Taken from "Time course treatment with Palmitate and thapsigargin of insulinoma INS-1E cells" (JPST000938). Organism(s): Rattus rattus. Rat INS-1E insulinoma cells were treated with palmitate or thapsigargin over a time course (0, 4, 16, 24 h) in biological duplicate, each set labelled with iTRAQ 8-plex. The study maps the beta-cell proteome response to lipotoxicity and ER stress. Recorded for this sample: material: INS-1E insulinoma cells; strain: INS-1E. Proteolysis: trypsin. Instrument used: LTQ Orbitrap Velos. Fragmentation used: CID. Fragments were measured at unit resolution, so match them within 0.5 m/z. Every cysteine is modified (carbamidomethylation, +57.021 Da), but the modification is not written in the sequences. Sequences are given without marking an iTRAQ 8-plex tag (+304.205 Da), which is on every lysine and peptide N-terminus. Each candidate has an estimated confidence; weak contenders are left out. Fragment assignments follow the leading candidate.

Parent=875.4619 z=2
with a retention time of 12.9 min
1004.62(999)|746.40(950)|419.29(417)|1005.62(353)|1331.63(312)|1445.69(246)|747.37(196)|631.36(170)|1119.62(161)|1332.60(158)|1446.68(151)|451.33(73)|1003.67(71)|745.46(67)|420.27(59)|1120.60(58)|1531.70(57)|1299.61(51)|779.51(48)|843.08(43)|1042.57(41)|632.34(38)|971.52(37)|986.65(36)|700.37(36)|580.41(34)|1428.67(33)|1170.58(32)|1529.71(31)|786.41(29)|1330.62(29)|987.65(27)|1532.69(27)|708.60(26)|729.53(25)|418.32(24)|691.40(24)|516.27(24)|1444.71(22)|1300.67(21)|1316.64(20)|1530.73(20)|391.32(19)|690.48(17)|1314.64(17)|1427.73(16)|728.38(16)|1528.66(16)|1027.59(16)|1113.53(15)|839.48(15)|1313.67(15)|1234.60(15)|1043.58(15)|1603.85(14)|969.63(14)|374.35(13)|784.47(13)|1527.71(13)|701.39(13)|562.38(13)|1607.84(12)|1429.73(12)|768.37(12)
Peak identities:
ion	m/z
y1	451.33
y2	580.41
y3	708.60
y4	779.51
y6	1004.62
y7	1119.62
y9	1331.63
b1	419.29
b2	516.27
b3	631.36
b4	746.40
b6	971.52
b7	1042.57
b8	1170.58
b9	1299.61
y3-17	691.40
y6-18	986.65
b4-18	728.38
a1	391.32
b1 isotope	420.27
b3 isotope	632.34
b4 isotope	747.37
y6 isotope	1005.62
b7 isotope	1043.58
y7 isotope	1120.60
b9 isotope	1300.67
y9 isotope	1332.60
First choice: NPDDPQAQEK
Confidence: firm
Chemical formula: C60[13C]14H120N20[15N]2O26
Precursor error: -3.5 ppm
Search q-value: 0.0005
From protein: DnaJ homolog subfamily B member 11 (Dnajb11, Q6TUG0)
Residues: 57-66
Order not shown by the fragments: P5-Q6